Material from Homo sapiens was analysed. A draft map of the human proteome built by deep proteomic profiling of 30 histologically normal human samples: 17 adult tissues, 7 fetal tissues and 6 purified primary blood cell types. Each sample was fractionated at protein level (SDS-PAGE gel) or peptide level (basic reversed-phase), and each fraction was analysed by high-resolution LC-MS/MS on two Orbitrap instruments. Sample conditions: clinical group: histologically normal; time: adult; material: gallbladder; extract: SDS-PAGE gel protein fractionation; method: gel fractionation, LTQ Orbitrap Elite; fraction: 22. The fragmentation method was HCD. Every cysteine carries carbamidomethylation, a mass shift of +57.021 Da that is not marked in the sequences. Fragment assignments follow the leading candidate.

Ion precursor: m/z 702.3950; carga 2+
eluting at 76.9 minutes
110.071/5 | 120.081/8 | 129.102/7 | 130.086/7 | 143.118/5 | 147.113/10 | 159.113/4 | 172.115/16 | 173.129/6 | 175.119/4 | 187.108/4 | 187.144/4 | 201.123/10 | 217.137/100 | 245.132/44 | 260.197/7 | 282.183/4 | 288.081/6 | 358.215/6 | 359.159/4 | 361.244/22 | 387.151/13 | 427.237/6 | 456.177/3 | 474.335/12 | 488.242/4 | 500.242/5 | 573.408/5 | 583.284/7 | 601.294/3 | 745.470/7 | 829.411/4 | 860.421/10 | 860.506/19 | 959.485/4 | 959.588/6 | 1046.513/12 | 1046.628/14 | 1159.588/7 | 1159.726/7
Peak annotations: 147.113 -> y_1 +K, 260.197 -> y_2 +I, 361.244 -> y_3 +T, 245.132 -> b_2 +MI, 358.215 -> b_3 +I, 129.102 -> y_1-H2O, 130.086 -> y_1-NH3, 427.237 -> b_4-H2O, 217.137 -> a_2, 159.113 -> internal-SV-CO, 173.129 -> internal-IS-CO, 187.108 -> internal-SV, 201.123 -> internal-IS, 288.081 -> internal-N(+0.98)GD, 359.159 -> internal-SVN(+0.98)G, 387.151 -> internal-VN(+0.98)GD
Putative peptide: MIISVN(+0.98)GDVITIK (99%)
Formula: C62H110N14O20S | Theoretical neutral mass: 1402.7742 Da | Precursor mass error: +0.9 ppm | Explained intensity: 59% | Backbone bonds with an ion: 5 of 12 | Residues whose order the peaks leave open: M1-I2, S4-I10